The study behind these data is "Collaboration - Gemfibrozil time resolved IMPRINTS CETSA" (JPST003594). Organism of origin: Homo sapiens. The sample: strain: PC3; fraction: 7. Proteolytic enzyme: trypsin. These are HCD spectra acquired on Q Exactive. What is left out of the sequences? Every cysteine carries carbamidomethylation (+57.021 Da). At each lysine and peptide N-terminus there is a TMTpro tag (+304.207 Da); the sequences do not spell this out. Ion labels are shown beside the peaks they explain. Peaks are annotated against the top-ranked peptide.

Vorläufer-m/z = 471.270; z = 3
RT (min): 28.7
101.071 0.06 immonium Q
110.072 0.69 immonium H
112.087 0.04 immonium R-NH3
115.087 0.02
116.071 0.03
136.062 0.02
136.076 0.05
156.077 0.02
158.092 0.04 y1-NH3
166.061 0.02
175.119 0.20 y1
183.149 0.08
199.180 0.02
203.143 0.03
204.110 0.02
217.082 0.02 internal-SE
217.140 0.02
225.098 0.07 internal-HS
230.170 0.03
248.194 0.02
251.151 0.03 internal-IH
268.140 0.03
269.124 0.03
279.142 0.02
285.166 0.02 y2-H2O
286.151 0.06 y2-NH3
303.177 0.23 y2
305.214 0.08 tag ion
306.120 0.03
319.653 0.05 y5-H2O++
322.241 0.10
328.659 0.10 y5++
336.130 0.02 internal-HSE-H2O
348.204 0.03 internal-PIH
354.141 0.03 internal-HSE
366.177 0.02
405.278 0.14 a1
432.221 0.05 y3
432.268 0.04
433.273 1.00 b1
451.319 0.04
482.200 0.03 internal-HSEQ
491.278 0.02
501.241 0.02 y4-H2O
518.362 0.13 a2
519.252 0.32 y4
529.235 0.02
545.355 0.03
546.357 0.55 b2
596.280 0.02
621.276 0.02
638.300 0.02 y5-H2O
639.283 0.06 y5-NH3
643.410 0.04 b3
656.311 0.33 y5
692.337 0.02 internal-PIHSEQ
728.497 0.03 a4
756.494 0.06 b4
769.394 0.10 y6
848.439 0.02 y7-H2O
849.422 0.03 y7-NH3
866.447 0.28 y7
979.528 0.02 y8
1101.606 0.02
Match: QIPIHSEQR
Match probability: 99%
Alternatives: none
Calculated mass: 1410.7904 Da
Explained intensity: 86%
Bonds covered: 8 of 8
Species: Homo sapiens
Termini: one end was not made by the enzyme